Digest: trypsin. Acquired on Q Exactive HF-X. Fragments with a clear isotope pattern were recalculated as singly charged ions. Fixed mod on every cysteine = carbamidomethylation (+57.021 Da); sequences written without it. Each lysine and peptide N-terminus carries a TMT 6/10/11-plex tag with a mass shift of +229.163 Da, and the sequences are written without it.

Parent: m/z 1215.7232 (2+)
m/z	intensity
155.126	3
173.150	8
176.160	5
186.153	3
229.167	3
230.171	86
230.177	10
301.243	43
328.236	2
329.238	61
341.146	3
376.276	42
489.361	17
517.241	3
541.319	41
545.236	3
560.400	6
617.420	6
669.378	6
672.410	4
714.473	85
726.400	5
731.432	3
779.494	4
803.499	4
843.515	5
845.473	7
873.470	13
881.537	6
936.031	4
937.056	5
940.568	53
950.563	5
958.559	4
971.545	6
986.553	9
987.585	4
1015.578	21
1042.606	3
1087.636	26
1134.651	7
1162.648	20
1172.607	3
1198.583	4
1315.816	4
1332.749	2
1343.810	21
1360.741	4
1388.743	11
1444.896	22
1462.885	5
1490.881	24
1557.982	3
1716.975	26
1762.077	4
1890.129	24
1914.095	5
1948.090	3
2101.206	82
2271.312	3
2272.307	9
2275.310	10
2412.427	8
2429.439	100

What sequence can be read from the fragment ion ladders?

Given a precursor m/z of 1215.7232 and a charge of 2+, the neutral mass equals 2429.432 Da.

y ladder (C-terminus first), start = water + proton (19.018):
y1 376.276: +357.258 = K(+229.16)
y2 489.361: +113.085 = L/I
y3 560.400: +71.039 = A
y4 617.420: +57.020 = G
y5 714.473: +97.053 = P
y6 843.515: +129.042 = E
y7 940.568: +97.053 = P
y8 1087.636: +147.068 = F
y9 1444.896: +357.260 = K(+229.16)
y10 1557.982: +113.086 = L/I
y12 1762.077: +204.095 = possibly F + G
y13 1890.129: +128.052 = Q
Last y ion to MH+: 540.31 = a gap, not read here

b ladder, read from the N-terminal end, beginning with a proton (1.007):
b1 329.238: +328.231 = V with the terminal +229.16
b3 541.319: +212.081 = possibly D + P
b4 669.378: +128.059 = Q
b5 726.400: +57.022 = G
b6 873.470: +147.070 = F
b7 986.553: +113.083 = L/I
b8 1343.810: +357.257 = K(+229.16)
b9 1490.881: +147.071 = F
b11 1716.975: +226.094 = possibly E + P

From these steps alone: V{212.081}QGFLKFPEPGALK. L stands for leucine or isoleucine, which have the same mass.

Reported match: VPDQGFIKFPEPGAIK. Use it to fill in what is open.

212.081 = PD (calculated 212.080)
Total: 2429.429 Da calculated, 2429.432 Da from the precursor.

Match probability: 99%
Assignments: intact tag at 230.171, a1 at 301.243, b1 at 329.238, PDQ internal at 341.146, y1 at 376.276, y2 at 489.361, b3 at 541.319, PDQGF internal at 545.236, y3 at 560.400, y4 at 617.420, b4 at 669.378, b8++ at 672.410, y5 at 714.473, b5 at 726.400, KFPE internal at 731.432, y10++ at 779.494, y6 at 843.515, a6 at 845.473, b6 at 873.470, y12++ at 881.537, b13++ at 936.031, y13-NH3++ at 937.056, y7 at 940.568, a7 at 958.559, b14++ at 971.545, b7 at 986.553, y15-H2O++ at 1042.606, y8 at 1087.636, a8 at 1315.816, b8 at 1343.810, y9 at 1444.896, a9 at 1462.885, b9 at 1490.881, y10 at 1557.982, b11 at 1716.975, y12 at 1762.077, y13 at 1890.129